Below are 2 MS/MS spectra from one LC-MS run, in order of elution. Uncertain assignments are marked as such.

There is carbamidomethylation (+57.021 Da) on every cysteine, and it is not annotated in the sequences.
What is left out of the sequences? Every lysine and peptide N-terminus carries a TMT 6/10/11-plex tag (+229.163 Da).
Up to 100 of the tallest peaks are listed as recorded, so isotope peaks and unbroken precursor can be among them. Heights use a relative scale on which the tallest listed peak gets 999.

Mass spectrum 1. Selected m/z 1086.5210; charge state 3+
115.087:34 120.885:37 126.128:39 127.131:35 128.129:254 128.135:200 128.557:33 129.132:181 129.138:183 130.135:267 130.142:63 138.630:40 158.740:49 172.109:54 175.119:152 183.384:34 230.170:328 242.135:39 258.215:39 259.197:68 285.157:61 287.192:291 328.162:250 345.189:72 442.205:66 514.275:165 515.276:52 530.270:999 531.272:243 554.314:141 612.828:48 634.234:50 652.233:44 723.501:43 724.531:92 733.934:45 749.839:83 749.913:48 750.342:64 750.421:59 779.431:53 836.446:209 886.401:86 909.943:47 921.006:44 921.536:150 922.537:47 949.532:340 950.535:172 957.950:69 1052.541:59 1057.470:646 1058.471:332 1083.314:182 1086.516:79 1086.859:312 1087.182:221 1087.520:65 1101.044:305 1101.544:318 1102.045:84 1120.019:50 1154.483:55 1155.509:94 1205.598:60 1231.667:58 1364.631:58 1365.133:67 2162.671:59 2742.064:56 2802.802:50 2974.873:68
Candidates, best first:
  GPP[Oxidation]GPQGLPGQP[Oxidation]GTAGEP[Oxidation]GRDGNPGSDGQP[Oxidation]GR (35%)
Neutral mass: 3256.541 Da
Peak identities: 126.128 = reporter ion | 127.131 = reporter ion | 128.129 = reporter ion | 128.135 = reporter ion | 129.132 = reporter ion | 129.138 = reporter ion | 130.135 = reporter ion | 130.142 = reporter ion | 175.119 = y1 | 230.170 = tag ion | 259.197 = a1 | 287.192 = b1 | 328.162 = y3-NH3 | 345.189 = y3 | 442.205 = internal P[Oxidation]GRD | 530.270 = y5 | 531.272 = y5 13C | 554.314 = b4 | 749.839 = y15 2+ | 750.342 = y15 2+ 13C | 779.431 = b6 | 836.446 = b7 | 886.401 = y9 | 921.536 = a8 | 922.537 = a8 13C | 949.532 = b8 | 950.535 = b8 13C | 1057.470 = y11 | 1058.471 = y11 13C | 1086.516 = p 3+ | 1101.044 = b21 2+ | 1101.544 = b21 2+ 13C | 1102.045 = b21 2+ 13C2 | 1154.483 = y12-H2O | 1231.667 = b11 | 1364.631 = b27 2+ | 1365.133 = b27 2+ 13C

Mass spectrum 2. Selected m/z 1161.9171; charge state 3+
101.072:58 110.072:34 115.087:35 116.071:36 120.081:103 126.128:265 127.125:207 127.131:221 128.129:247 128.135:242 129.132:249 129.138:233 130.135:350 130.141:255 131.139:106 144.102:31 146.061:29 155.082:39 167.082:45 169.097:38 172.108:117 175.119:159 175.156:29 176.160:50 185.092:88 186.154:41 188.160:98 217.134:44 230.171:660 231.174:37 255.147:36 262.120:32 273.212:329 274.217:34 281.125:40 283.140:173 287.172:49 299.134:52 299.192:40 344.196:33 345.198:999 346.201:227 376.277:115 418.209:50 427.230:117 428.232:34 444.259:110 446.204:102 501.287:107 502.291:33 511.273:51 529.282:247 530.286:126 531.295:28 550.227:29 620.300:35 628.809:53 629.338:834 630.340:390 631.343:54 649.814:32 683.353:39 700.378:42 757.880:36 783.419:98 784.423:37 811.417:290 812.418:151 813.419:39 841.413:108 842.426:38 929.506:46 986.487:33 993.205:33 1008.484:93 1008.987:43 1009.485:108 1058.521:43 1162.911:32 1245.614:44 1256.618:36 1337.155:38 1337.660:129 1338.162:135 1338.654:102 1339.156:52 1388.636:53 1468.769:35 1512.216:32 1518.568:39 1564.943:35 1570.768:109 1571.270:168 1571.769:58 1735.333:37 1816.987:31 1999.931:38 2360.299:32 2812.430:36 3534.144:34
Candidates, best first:
  DPSPGQPSNFIVPFQEQAW[Trp->Kynurenin]QRPDGQPATR (35%)
Neutral mass: 3482.729 Da
Peak identities: 101.072 = imm. Q | 120.081 = imm. F | 126.128 = reporter ion | 127.125 = reporter ion | 127.131 = reporter ion | 128.129 = reporter ion | 128.135 = reporter ion | 129.132 = reporter ion | 129.138 = reporter ion | 130.135 = reporter ion | 130.141 = reporter ion | 131.139 = reporter ion | 155.082 = internal PG | 167.082 = internal PS-H2O | 169.097 = internal PA | 175.119 = y1 | 185.092 = internal PS | 230.171 = tag ion | 231.174 = tag ion 13C | 262.120 = internal NF | 281.125 = internal PSN-H2O | 283.140 = internal PGQ | 299.134 = internal PSN | 344.196 = internal VPF | 345.198 = b1 | 346.201 = b1 13C | 427.230 = y4-NH3 | 428.232 = y4-NH3 13C | 444.259 = y4 | 446.204 = internal PSNF | 501.287 = a3 | 502.291 = a3 13C | 511.273 = b3-H2O | 529.282 = b3 | 530.286 = b3 13C | 629.338 = y6 | 630.340 = y6 13C | 631.343 = y6 13C2 | 649.814 = y11-NH3 2+ | 683.353 = b5 | 757.880 = y13 2+ | 783.419 = a6 | 784.423 = a6 13C | 811.417 = b6 | 812.418 = b6 13C | 813.419 = b6 13C2 | 841.413 = y8 | 1008.484 = y17 2+ | 1008.987 = y17 2+ 13C | 1256.618 = b10 | 1337.155 = y23 2+ | 1468.769 = b12 | 1512.216 = b25-NH3 2+

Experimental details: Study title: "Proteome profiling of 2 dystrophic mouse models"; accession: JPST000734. The analysed material came from Mus musculus. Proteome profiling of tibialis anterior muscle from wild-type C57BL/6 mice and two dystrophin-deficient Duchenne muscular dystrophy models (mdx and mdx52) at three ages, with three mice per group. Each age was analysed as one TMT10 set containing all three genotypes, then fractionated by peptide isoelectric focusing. The digest was prepared with trypsin. Fragment spectra were generated by HCD and measured on Q Exactive.